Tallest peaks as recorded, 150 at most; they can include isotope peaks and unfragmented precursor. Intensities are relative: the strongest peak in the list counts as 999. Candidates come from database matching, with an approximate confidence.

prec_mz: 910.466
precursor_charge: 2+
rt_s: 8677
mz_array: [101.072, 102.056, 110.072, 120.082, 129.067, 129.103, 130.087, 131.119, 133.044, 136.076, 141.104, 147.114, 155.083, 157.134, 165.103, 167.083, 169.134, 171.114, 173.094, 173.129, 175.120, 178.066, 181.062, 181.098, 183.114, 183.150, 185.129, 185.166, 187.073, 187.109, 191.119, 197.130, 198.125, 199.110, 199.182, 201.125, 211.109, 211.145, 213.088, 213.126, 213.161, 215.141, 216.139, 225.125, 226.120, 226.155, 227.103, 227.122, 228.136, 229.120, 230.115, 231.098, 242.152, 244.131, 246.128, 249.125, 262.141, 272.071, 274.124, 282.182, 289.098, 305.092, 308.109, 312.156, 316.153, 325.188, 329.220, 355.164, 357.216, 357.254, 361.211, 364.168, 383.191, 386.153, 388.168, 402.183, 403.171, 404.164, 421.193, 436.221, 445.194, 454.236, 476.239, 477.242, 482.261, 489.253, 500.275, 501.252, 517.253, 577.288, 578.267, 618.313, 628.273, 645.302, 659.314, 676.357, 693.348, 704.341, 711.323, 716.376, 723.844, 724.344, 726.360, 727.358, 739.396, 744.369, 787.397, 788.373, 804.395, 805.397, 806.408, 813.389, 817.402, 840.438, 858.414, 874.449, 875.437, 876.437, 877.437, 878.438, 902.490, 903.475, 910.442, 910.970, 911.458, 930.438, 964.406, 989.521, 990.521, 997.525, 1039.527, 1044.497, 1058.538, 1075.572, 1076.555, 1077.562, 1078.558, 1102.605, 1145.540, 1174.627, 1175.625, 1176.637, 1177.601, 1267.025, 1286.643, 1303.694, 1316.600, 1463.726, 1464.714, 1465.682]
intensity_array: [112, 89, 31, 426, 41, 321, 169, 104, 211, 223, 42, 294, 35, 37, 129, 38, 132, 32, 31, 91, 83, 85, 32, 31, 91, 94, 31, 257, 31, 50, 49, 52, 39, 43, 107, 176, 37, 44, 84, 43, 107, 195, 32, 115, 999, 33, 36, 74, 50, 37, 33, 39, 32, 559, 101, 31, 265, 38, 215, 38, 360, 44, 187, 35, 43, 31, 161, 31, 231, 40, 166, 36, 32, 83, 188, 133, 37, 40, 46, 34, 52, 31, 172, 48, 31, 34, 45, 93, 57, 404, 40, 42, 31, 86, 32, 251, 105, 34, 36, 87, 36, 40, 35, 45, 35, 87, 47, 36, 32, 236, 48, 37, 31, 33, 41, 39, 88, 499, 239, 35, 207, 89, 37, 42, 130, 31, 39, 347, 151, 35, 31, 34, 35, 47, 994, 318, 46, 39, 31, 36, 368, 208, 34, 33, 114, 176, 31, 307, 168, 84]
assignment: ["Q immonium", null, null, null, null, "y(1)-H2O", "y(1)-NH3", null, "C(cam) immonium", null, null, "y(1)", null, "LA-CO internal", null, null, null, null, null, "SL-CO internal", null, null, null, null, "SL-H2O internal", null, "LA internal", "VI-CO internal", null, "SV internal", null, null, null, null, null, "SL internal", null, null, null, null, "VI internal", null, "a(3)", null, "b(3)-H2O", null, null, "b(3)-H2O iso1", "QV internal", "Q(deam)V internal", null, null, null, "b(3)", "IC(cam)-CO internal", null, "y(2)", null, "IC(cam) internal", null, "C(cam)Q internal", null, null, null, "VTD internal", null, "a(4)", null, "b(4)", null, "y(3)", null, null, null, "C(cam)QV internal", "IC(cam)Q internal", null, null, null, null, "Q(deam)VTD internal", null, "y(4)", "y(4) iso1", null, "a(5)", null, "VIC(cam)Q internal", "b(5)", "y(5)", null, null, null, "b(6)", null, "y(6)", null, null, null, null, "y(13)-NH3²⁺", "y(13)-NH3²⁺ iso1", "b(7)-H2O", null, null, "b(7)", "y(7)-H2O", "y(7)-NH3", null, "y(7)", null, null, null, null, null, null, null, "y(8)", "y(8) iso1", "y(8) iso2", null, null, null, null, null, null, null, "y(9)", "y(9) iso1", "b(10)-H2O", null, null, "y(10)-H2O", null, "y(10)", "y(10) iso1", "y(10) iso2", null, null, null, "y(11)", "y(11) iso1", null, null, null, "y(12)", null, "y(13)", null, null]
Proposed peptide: GSVIC(cam)QVSLAQ(deam)VTDVDK
How sure: 0.99
Alternative assignments: none
Molecular formula: C76H130N20O29S
Theoretical neutral mass: 1818.9033 Da
Share of listed intensity explained: 66%
Cleavages seen: 14 of 16
Protein's organism: Homo sapiens

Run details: Species of origin: Homo sapiens. The sample: method: Q Exactive, LC-MS/MS. The peptide ions were fragmented by HCD.